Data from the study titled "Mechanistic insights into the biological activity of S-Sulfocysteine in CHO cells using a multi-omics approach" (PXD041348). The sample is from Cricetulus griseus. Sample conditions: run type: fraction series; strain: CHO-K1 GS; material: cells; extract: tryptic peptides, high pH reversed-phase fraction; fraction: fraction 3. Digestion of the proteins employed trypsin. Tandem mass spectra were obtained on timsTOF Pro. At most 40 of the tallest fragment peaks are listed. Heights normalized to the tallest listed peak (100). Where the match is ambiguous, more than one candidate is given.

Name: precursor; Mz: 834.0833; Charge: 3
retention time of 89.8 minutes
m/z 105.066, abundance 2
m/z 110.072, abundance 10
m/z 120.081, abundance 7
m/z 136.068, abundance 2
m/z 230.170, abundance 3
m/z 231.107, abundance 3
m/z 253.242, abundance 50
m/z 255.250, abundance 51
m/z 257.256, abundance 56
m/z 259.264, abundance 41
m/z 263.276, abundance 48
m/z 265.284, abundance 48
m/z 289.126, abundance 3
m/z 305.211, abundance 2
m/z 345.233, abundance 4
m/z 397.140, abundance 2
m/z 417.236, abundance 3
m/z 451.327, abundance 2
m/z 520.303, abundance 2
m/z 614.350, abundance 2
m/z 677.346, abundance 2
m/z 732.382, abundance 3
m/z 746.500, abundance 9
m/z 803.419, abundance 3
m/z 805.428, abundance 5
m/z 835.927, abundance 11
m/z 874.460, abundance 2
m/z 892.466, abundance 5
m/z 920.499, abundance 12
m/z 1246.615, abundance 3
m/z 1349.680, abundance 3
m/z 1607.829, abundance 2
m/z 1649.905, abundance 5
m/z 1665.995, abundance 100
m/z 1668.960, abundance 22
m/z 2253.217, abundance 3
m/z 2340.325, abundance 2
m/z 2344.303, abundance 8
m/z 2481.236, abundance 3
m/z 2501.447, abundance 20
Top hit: [TMTpro]-LSDGQSFSQSDLQAGHVTYR
ID confidence: very likely, 90%
Modifications: a TMTpro tag on the N-terminus
Chemical formula: C101[13C]7H167N29[15N]2O37
Backbone bonds with an ion: 5 of 19
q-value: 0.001
Stretches of unproven order: L1-Q5, F7-Q9, S10-Q13, G15-R20
Ion assignments: 110.07 immonium H | 120.08 immonium F | 305.21 cleaved tag | 732.38 y6 | 803.42 y7 | 805.43 b5 | 874.46 b6-H2O | 892.47 b6 | 1246.62 y11